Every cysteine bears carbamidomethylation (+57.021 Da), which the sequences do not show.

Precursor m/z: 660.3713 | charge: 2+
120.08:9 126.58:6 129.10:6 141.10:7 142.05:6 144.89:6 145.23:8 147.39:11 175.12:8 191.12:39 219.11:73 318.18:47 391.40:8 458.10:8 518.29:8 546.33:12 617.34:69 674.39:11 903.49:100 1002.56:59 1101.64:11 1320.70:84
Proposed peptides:
- AFVVTQQGQTLK - very high
Modifications: none
Chemical formula: C59H98N16O18
Error: +2.7 ppm
Explained intensity: 63%
Bond coverage: 6 of 11
From protein: 4-coumarate--CoA ligase 1-like (LOC113495823, A0A7E5VQL8)
Residues: 512-523
Precursor neutral mass: 1318.728 Da
Fragment ions: 546.33 y5; 674.39 y6; 903.49 y8; 1002.56 y9; 1101.64 y10; 219.11 b2; 318.18 b3; 518.29 b5; 129.10 y1-H2O; 191.12 a2; 120.08 imm. F

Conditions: Organisms in this study: Spodoptera frugiperda and Trichoplusia ni. Sample details: strain: High Five; material: cells; extract: tryptic peptides, high pH reversed-phase prefractionated; method: MaxQuant Andromeda peak list, HCD FTMS. The protein sample was treated with trypsin for digestion. Charge deconvolution was applied to those fragments whose charge was readable.